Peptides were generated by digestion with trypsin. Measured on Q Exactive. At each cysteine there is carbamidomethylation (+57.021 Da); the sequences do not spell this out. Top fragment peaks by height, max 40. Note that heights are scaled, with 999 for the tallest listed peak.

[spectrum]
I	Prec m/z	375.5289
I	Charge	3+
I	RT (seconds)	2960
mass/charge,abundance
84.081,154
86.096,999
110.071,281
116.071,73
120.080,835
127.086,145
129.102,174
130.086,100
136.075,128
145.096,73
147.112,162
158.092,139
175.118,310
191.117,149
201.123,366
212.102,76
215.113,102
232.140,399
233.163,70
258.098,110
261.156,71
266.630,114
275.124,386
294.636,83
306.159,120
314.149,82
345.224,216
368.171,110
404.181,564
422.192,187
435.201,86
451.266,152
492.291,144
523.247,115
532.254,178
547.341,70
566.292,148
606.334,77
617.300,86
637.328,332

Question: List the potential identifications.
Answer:
- HHFPNFIGR, probability 99%

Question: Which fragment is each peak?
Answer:
| m/z | ion |
|---|---|
| 86.096 | immonium L/I |
| 120.080 | immonium F |
| 404.181 | b3-18 |
| 232.140 | y2 |
| 275.124 | b2 |
| 175.118 | y1 |
| 110.071 | immonium H |
| 345.224 | y3 |
| 422.192 | b3 |
| 492.291 | y4 |
| 158.092 | y1-17 |
| 215.113 | y2-17 |
| 606.334 | y5 |
| 212.102 | internal-PN |

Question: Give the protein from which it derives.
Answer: ACTR1 (MEDL_5321, A0A8S3Q404), residues 34 to 42.